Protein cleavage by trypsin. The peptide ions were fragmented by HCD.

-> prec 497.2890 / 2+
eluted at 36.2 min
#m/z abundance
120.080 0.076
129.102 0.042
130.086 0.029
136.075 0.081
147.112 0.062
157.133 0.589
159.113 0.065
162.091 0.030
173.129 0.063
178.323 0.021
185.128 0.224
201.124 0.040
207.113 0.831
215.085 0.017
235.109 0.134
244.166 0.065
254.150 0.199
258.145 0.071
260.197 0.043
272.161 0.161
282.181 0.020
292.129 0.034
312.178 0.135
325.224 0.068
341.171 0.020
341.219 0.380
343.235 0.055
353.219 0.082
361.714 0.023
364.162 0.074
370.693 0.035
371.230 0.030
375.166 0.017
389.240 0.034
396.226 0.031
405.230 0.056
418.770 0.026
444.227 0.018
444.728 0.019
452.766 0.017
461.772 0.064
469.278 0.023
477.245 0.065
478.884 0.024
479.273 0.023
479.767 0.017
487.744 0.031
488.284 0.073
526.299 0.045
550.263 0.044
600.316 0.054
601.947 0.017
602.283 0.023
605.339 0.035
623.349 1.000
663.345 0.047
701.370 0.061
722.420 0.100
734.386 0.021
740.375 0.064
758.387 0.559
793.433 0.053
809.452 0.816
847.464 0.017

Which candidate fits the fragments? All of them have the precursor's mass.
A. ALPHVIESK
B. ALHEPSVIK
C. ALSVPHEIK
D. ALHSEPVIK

Candidate C: ALSVPHEIK.

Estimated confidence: 99%
Marked peaks:
147.112: y1
260.197: y2
389.240: y3
526.299: y4
623.349: y5
312.178: y5(2+)
722.420: y6
361.714: y6(2+)
809.452: y7
405.230: y7(2+)
461.772: y8(2+)
185.128: b2
272.161: b3
371.230: b4
605.339: b6
734.386: b7
847.464: b8
129.102: y1-H2O
130.086: y1-NH3
396.226: y7-H2O(2+)
452.766: y8-H2O(2+)
254.150: b3-H2O
353.219: b4-H2O
157.133: a2
244.166: a3
343.235: a4
488.284: prec-H2O(2+)
173.129: int. LS-CO
201.124: int. LS
364.162: int. PHE
477.245: int. PHEI